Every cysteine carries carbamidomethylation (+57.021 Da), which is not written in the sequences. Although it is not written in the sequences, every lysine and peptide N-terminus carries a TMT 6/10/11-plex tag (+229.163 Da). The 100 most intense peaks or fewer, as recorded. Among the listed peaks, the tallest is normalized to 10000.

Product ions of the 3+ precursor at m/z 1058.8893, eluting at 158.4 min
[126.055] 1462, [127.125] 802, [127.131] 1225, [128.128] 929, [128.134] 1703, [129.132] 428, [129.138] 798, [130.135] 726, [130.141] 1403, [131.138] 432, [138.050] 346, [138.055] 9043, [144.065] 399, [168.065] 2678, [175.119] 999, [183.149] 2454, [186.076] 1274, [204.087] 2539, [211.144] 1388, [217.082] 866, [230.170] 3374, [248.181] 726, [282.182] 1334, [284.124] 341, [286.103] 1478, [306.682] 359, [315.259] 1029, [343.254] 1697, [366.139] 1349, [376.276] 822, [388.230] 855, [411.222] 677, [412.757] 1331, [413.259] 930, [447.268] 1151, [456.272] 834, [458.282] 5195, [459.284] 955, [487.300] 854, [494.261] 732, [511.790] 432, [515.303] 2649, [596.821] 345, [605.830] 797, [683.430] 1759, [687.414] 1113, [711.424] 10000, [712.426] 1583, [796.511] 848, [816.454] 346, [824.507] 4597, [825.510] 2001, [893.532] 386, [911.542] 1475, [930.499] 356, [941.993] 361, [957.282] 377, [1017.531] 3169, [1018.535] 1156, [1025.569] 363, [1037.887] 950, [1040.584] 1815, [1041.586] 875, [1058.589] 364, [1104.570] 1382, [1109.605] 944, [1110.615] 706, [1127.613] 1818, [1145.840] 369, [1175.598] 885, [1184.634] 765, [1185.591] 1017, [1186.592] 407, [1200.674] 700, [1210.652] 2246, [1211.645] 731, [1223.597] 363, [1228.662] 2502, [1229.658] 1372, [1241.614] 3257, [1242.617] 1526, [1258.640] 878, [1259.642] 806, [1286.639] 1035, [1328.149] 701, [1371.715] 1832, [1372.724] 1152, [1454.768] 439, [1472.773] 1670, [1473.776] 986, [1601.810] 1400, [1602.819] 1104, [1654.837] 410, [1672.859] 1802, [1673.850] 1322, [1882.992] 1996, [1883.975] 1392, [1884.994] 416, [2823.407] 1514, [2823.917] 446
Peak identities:
127.13	tag reporter
127.13	tag reporter
128.13	tag reporter
128.13	tag reporter
129.13	tag reporter
129.14	tag reporter
130.14	tag reporter
130.14	tag reporter
131.14	tag reporter
175.12	y1
183.15	PI-CO internal
211.14	PI internal
217.08	SE internal
230.17	whole tag
282.18	PIA internal
315.26	a1
343.25	b1
388.23	y3
411.22	PIAE internal
458.28	b2
459.28	b2 M+1
487.30	y4
515.30	b3
683.43	a5
687.41	y6
711.42	b5
712.43	b5 M+1
796.51	a6
816.45	y7
824.51	b6
825.51	b6 M+1
893.53	b7-H2O
911.54	b7
930.50	y8
1017.53	y9
1018.54	y9 M+1
1040.58	b8
1041.59	b8 M+1
1104.57	y10
1109.61	b9-H2O
1110.62	b9-H2O M+1
1127.61	b9
1175.60	y11
1200.67	a10
1210.65	b10-H2O
1211.65	b10-H2O M+1
1228.66	b10
1229.66	b10 M+1
1258.64	y12-CH4SO
1259.64	y12-CH4SO M+1
1371.72	y13-CH4SO
1372.72	y13-CH4SO M+1
1472.77	y14-CH4SO
1473.78	y14-CH4SO M+1
1601.81	y15-CH4SO
1602.82	y15-CH4SO M+1
1672.86	y16-CH4SO
1673.85	y16-CH4SO M+1
1882.99	y18-CH4SO
Proposed peptides:
* IDGPVISESTPIAETIM[Oxidation]ASSNESLVVNR	almost certain, 99%
Calculated mass: 3173.6329 Da; Precursor mass error: +4.2 ppm; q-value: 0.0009; Species: Homo sapiens; Neutral mass: 3173.646 Da

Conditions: Taxon: Homo sapiens. Proteolytic enzyme: trypsin. The peptide ions were fragmented by HCD; the mass spectrometer was Q Exactive.